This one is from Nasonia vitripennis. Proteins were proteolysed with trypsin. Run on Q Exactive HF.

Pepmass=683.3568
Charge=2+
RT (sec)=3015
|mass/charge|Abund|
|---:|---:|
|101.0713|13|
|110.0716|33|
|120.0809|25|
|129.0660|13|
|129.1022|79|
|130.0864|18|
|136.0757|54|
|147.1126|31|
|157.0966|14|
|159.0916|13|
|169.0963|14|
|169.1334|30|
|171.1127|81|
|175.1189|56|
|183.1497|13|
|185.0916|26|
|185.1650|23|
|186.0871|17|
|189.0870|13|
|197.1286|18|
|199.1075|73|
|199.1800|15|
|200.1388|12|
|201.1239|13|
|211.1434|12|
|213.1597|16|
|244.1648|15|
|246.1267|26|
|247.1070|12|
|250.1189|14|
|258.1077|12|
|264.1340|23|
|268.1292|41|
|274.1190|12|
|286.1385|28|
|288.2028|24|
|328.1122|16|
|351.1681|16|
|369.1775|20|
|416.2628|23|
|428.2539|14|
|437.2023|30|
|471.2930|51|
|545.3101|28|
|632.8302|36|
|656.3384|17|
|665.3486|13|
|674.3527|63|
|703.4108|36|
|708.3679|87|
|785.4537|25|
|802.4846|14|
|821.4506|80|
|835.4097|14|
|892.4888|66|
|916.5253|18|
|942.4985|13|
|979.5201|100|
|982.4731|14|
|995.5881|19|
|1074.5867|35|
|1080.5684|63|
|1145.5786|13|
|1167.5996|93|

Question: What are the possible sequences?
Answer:
1. TPSTSALYEQIR [secure, 99%]

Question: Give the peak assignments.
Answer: {"immonium Q": 101.0713, "immonium Y": 136.0757, "int PS-28": 157.0966, "a2": 171.1127, "y1": 175.1189, "int PS": 185.0916, "int ST": 189.0870, "b2": 199.1075, "int EQ": 258.1077, "b3-18": 268.1292, "b3": 286.1385, "y2": 288.2028, "b4-18": 369.1775, "y3": 416.2628, "y11^2+": 632.8302, "precursor-18^2+": 674.3527, "y5": 708.3679, "y6": 821.4506, "y7": 892.4888, "y8": 979.5201, "y9": 1080.5684, "y10": 1167.5996}

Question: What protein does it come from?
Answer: Rho GTPase-activating protein 100F (A0A7M7PWZ2), residues 689 to 700 (shared; other genes: 10).

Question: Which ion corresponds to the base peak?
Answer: m/z: 979.5201 | Ion: y8 | Description: the last 8 residues (SALYEQIR), charge 1+

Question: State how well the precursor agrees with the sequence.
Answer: Calc. m/z 683.3541, error +4.0 ppm.